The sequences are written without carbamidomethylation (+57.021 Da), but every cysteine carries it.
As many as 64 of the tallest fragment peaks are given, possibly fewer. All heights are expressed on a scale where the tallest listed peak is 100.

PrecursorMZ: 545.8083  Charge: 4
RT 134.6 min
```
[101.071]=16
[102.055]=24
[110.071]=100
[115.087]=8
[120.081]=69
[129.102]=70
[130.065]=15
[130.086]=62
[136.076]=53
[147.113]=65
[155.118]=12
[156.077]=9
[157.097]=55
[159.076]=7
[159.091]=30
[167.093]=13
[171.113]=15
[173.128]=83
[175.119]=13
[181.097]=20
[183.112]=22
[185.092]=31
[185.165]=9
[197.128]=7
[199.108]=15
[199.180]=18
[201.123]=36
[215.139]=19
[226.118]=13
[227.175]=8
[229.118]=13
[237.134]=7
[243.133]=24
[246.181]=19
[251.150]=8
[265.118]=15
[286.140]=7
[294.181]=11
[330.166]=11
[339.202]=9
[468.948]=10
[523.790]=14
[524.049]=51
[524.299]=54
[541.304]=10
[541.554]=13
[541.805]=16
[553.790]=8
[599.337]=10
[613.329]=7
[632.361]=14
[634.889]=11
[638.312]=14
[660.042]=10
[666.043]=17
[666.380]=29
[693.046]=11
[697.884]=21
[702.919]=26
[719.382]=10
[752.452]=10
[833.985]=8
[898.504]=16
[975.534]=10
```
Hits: {"SPTVEYVHTRPQILEALVK": "very strong"}
Calculated mass: 2179.2001 Da | Precursor mass error: +1.8 ppm | Source protein: Bm13872 (Bm13872, A0A0K0IZC6) | Protein's organism: Brugia malayi | Order not shown by the fragments: H8-L17
Explained peaks: 101.07: immonium Q, 102.06: immonium E, 110.07: immonium H, 129.10: y1-H2O, 130.09: y1-NH3, 136.08: immonium Y, 147.11: y1, 157.10: a2, 185.09: b2, 246.18: y2, 286.14: b3, 330.17: internal-TVE, 339.20: internal-PQI, 468.95: y12³⁺, 524.05: y18⁴⁺, 524.30: y18⁴⁺ M+1, 541.55: parent-NH3⁴⁺, 541.81: parent-NH3⁴⁺ M+1, 599.34: y15³⁺, 632.36: y16³⁺, 666.04: y17³⁺, 666.38: y17³⁺ M+1, 702.92: y12²⁺, 752.45: y13²⁺, 833.99: y14²⁺, 898.50: y15²⁺

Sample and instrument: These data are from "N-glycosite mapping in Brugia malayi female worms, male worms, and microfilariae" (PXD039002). The sample is from Brugia malayi. Experimental condition: material: microfilariae; time: microfilariae; treatment: PNGase F deglycosylation in 18O water; extract: total tryptic peptides (no enrichment). The peptides result from digestion with trypsin. The instrument in this experiment was Q Exactive; ions were fragmented by HCD.